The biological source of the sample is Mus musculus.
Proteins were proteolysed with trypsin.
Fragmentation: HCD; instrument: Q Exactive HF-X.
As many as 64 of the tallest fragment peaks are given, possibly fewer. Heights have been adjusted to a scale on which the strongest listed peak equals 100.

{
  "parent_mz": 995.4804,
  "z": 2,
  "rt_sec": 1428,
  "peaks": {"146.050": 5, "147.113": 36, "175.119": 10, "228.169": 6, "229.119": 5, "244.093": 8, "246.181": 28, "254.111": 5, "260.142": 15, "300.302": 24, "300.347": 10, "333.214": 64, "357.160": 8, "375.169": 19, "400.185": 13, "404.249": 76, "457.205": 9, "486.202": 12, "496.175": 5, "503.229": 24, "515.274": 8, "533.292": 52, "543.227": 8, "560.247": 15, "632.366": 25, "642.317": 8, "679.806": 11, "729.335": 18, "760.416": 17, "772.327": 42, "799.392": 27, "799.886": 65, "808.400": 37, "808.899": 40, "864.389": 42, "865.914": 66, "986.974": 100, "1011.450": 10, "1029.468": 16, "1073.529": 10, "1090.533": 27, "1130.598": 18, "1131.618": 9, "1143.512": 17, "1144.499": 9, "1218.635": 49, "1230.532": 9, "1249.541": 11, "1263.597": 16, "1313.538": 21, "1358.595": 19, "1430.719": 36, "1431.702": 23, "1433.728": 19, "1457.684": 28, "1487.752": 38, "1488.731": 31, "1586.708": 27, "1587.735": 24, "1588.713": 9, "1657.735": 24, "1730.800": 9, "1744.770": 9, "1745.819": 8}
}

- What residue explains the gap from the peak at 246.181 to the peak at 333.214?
  The gap amounts to 87.033; the matching residue is serine (S) at residue mass 87.032.

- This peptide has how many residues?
  It has 19 residues.

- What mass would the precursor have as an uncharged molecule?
  The neutral mass is 1988.946 Da, from (m/z − 1.00728) × 2.

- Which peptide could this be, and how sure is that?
  MKDQGPDKENSGAVEASVK - 99%

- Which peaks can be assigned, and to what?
  147.113	y1
246.181	y2
333.214	y3
404.249	y4
533.292	y5
632.366	y6
760.416	y8
1090.533	y11
1218.635	y12
1430.719	y14
1487.752	y15
808.400	y16^2
1730.800	y17
865.914	y17^2
260.142	b2
375.169	b3
503.229	b4
560.247	b5
772.327	b7
1029.468	b9
1143.512	b10
1230.532	b11
1358.595	b13
679.806	b13^2
1457.684	b14
729.335	b14^2
1586.708	b15
1657.735	b16
1744.770	b17
228.169	y2-H2O
515.274	y5-H2O
1073.529	y11-NH3
799.392	y16-H2O^2
799.886	y16-NH3^2
357.160	b3-H2O
486.202	b4-NH3
543.227	b5-NH3
1011.450	b9-H2O
864.389	b17-NH3^2
986.974	prec-NH3^2
229.119	internal-VE
244.093	internal-DQ
808.899	y16^2 13C

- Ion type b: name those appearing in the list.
  b2, b3, b4, b5, b7, b9, b10, b11, b13, b14, b15, b16 and b17.